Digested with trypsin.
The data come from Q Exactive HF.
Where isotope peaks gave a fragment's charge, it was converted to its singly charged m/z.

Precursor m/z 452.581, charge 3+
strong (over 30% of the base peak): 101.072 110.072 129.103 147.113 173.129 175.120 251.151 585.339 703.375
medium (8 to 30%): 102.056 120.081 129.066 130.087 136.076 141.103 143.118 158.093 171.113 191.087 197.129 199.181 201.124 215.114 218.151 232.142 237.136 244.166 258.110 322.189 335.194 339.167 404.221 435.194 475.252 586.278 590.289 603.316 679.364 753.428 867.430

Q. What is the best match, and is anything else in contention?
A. RVLTDPAQAGEAK
Conf.: very high

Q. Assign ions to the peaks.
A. 147.11 is y1, 218.15 is y2, 475.25 is y5, 603.32 is y6, 585.34 is b5, 753.43 is b7, 129.10 is y1-H2O, 130.09 is y1-NH3, 201.12 is y2-NH3, 258.11 is int AGE, 101.07 is Imm-Q, 102.06 is Imm-E

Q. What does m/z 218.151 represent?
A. The peak at m/z 218.151 belongs to y2, i.e. the last 2 residues (AK), charge 1+.

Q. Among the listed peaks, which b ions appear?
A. b5 and b7.

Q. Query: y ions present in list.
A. y1, y2, y5 and y6.